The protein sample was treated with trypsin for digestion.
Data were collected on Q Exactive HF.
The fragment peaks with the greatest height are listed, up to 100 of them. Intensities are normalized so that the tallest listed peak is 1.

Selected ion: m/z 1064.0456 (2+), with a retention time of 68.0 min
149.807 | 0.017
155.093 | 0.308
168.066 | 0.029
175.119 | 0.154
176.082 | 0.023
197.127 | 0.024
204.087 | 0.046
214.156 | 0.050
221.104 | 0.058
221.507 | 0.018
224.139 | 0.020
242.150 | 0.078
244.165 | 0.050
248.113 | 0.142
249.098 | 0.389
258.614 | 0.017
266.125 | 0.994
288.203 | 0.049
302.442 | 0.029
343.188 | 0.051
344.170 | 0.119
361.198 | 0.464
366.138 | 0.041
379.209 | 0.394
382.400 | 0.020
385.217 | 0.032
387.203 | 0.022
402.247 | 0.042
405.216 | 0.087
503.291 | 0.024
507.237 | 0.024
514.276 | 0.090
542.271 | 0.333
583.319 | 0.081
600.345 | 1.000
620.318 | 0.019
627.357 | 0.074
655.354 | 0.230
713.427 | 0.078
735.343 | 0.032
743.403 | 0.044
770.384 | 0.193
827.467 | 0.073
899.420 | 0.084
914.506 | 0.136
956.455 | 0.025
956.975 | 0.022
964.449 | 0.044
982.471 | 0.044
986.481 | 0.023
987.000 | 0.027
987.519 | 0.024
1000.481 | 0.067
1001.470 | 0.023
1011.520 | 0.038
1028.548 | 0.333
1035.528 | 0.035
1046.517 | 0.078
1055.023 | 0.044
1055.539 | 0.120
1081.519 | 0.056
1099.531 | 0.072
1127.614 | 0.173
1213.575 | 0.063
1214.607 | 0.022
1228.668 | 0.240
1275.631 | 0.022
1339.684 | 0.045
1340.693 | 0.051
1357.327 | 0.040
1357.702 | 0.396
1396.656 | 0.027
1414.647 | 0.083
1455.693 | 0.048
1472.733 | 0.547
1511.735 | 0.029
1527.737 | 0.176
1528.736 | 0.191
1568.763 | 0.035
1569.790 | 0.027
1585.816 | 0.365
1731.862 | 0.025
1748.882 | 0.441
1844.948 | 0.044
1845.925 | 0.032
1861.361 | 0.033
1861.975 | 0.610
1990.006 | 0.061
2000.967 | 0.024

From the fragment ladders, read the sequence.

The precursor is at m/z 1064.0456, its charge is 2+, and its neutral mass is 2126.077 Da.

Here is the y series, read from the C-terminus and starting from water plus a proton (19.018):
y1 175.119: +156.101 = R
y2 288.203: +113.084 = L/I
y3 402.247: +114.044 = N
y4 503.291: +101.044 = T
y5 600.345: +97.054 = P
y6 713.427: +113.082 = L/I
y7 827.467: +114.040 = N
y8 914.506: +87.039 = S
y9 1028.548: +114.042 = N
y10 1127.614: +99.066 = V
y11 1228.668: +101.054 = T
y12 1357.702: +129.034 = E
y13 1472.733: +115.031 = D
y14 1585.816: +113.083 = L/I
y15 1748.882: +163.066 = Y
y16 1861.975: +113.093 = L/I
Last y ion to whole peptide (MH+): 265.11 = tentatively H + Q, order unknown

b series from the N-terminal end, starting value H+ (1.007):
b2 266.125: +265.118 = tentatively H + Q, order unknown
b3 379.209: +113.084 = L/I
b4 542.271: +163.062 = Y
b5 655.354: +113.083 = L/I
b6 770.384: +115.030 = D
b7 899.420: +129.036 = E
b8 1000.481: +101.061 = T
b9 1099.531: +99.050 = V
b10 1213.575: +114.044 = N
b12 1414.647: +201.072 = tentatively N + S, order unknown
b13 1527.737: +113.090 = L/I

That gives {265.118}LYLDETVNSNLPTNLR; these steps do not settle the rest. Leu and Ile weigh the same, so both are written L.

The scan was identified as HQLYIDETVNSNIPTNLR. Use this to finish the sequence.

Gap 265.118 -> HQ (265.117)
Calculated mass 2126.076 Da; observed 2126.077 Da.

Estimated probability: 99%
Explained peaks:
175.119 y1 +R
288.203 y2 +L
402.247 y3 +N
503.291 y4 +T
600.345 y5 +P
713.427 y6 +I
827.467 y7 +N
914.506 y8 +S
1028.548 y9 +N
1127.614 y10 +V
1228.668 y11 +T
1357.702 y12 +E
1472.733 y13 +D
1585.816 y14 +I
1748.882 y15 +Y
1861.975 y16 +L
1990.006 y17 +Q
266.125 b2 +HQ
379.209 b3 +L
542.271 b4 +Y
655.354 b5 +I
770.384 b6 +D
899.420 b7 +E
1000.481 b8 +T
1099.531 b9 +V
1213.575 b10 +N
1414.647 b12 +SN
1527.737 b13 +I
385.217 y3-17
583.319 y5-17
1011.520 y9-17
1339.684 y12-18
1340.693 y12-17
1455.693 y13-17
1568.763 y14-17
1731.862 y15-17
1844.948 y16-17
987.000 y17-17(2+)
248.113 b2-18
249.098 b2-17
361.198 b3-18
982.471 b8-18
1081.519 b9-18
1396.656 b12-18
514.276 a4
627.357 a5
1055.023 prec-18(2+)
1055.539 prec-17(2+)
214.156 int QL-28
242.150 int QL
405.216 int QLY
1528.736 b13 M+1